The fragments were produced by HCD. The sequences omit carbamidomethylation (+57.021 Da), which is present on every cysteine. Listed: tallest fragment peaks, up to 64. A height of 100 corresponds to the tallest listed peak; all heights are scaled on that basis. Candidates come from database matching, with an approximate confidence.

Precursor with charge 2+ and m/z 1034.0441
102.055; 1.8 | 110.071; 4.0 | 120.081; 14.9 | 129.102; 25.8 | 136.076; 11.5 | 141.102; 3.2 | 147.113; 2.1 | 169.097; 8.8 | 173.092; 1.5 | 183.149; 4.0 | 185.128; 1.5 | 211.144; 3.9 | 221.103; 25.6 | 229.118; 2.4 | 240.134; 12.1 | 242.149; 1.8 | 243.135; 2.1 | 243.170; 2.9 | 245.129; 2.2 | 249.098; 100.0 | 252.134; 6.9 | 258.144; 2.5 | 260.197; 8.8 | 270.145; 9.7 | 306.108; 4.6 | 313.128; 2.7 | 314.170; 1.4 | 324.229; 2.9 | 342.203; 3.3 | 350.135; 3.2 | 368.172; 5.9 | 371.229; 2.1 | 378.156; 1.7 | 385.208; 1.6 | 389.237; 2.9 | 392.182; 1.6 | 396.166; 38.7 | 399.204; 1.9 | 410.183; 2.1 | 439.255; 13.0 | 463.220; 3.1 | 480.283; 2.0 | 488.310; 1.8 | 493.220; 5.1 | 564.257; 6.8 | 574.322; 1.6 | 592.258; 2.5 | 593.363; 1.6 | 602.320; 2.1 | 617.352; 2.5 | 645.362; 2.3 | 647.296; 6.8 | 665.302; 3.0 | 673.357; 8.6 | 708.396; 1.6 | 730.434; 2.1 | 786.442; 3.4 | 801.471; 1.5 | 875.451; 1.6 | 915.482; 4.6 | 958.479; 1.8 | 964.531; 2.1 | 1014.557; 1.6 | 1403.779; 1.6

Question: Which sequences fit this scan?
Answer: [Gln->pyro-Glu]-QHFPATPLLDYALEVEKI
Estimated confidence: 99%

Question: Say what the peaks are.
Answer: [(102.055, "imm(E)"), (110.071, "imm(H)"), (120.081, "imm(F)"), (136.076, "imm(Y)"), (141.102, "PA-CO internal"), (169.097, "PA internal"), (173.092, "AT internal"), (183.149, "PL-CO internal"), (185.128, "AL internal"), (211.144, "PL internal"), (221.103, "a2"), (229.118, "LD internal"), (240.134, "EK-H2O internal"), (243.135, "LE internal"), (243.170, "y2-NH3"), (245.129, "FP internal"), (249.098, "b2"), (252.134, "PAT-H2O internal"), (258.144, "EK internal"), (260.197, "y2"), (270.145, "PAT internal"), (314.170, "ALE internal"), (324.229, "PLL internal"), (342.203, "LLD internal"), (350.135, "DYA internal"), (368.172, "a3"), (371.229, "y3-H2O"), (378.156, "b3-H2O"), (389.237, "y3"), (392.182, "LDY internal"), (396.166, "b3"), (439.255, "PLLD internal"), (463.220, "LDYA internal"), (480.283, "PATPL internal"), (488.310, "y4"), (493.220, "b4"), (564.257, "b5"), (593.363, "PATPLL internal"), (602.320, "PLLDY internal"), (617.352, "y5"), (647.296, "b6-H2O"), (665.302, "b6"), (673.357, "PLLDYA internal"), (730.434, "y6"), (801.471, "y7"), (964.531, "y8")]

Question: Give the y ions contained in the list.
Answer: y2, y3, y4, y5, y6, y7 and y8.